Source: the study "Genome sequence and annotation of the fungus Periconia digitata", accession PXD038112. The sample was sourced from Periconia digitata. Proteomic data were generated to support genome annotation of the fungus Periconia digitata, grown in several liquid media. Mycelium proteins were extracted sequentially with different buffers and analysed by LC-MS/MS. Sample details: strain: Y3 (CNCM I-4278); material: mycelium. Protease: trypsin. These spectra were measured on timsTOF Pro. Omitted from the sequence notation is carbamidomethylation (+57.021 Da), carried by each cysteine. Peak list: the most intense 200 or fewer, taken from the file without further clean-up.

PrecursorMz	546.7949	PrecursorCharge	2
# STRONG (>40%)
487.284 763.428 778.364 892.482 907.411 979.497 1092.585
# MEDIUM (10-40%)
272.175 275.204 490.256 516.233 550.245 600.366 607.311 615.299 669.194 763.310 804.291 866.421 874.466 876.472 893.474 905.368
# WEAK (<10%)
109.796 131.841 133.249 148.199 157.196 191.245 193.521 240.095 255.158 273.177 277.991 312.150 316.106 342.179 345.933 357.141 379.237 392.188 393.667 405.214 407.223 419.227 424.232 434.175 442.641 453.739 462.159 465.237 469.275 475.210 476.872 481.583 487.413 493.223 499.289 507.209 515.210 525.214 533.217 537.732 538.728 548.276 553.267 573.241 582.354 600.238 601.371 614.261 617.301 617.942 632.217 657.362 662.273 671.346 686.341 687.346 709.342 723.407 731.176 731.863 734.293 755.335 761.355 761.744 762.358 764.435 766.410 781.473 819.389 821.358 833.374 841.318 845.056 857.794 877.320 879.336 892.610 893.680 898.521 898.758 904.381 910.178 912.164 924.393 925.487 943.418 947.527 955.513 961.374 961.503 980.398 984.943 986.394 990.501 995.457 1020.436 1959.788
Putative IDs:
#1 LSEYLPDKK: secure
Error: -10.1 ppm | Intensity explained: 43% | Backbone bonds with an ion: 6 of 8 | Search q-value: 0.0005 | Species: Periconia digitata
Explained peaks: 275.20 [y2], 312.15 [b3-H2O], 465.24 [b8-NH3^2], 469.28 [y4-H2O], 475.21 [b4-H2O], 487.28 [y4], 490.26 [y8^2], 493.22 [b4], 582.35 [y5-H2O], 600.37 [y5], 601.37 [y5 13C], 763.43 [y6], 764.44 [y6 13C], 874.47 [y7-H2O], 892.48 [y7], 961.50 [y8-H2O], 979.50 [y8], 1092.59 [prec]